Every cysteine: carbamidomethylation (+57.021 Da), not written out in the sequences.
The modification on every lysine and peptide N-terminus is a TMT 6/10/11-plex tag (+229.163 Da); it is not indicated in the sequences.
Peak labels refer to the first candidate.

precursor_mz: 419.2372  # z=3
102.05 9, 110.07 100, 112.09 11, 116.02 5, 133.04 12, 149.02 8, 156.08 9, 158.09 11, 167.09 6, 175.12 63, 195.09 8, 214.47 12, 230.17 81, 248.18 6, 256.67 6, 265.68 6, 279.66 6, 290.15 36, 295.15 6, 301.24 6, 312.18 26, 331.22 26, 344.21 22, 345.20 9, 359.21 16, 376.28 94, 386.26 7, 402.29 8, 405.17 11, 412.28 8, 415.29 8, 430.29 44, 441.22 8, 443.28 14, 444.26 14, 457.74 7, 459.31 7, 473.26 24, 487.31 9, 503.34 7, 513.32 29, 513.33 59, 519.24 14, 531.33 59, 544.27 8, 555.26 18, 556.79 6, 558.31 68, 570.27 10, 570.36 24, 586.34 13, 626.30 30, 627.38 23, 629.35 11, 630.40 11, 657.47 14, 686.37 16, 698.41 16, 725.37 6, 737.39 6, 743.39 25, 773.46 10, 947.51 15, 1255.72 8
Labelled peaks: 110.07 Imm-H, 230.17 intact tag, 175.12 y1+, 531.33 b3+, 430.29 b2+, 626.30 y5+, 513.32 b3-H2O+, 331.22 b1+, 312.18 y2+, 555.26 y4+, 158.09 y1-NH3+, 112.09 Imm-R-NH3, 630.40 b4+, 102.05 Imm-E, 402.29 a2+, 412.28 b2-H2O+, 441.22 y3+, 503.34 a3+, 725.37 y6+, 295.15 y2-NH3+
Plausible peptides:
* TVTVANEHR, probability 0.99
PTMs: only the fixed ones; Molecular formula: C50[13C]4H91N16[15N]O17; Error: +1.1 ppm; Intensity explained: 44%; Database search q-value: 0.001; From protein: IgGFc-binding protein (FCGBP, Q9Y6R7); Neutral mass: 1254.690 Da; Order not fixed by the main ion series: none

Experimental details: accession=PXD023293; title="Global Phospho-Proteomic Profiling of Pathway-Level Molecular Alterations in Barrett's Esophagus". Species of origin: Homo sapiens. Pilot study mapping proteome and phosphoproteome changes in Barrett's esophagus lesions versus paired adjacent normal squamous tissue and biopsies from non-Barrett's patients. Two cohorts of ten biopsies each (discovery, deeply fractionated; validation, shallow) were TMT-multiplexed, with phosphopeptide enrichment. Peptides were produced with trypsin as the protease. Run on Q Exactive HF-X. Fragment peaks have been charge-reduced to 1+ wherever their charge could be determined.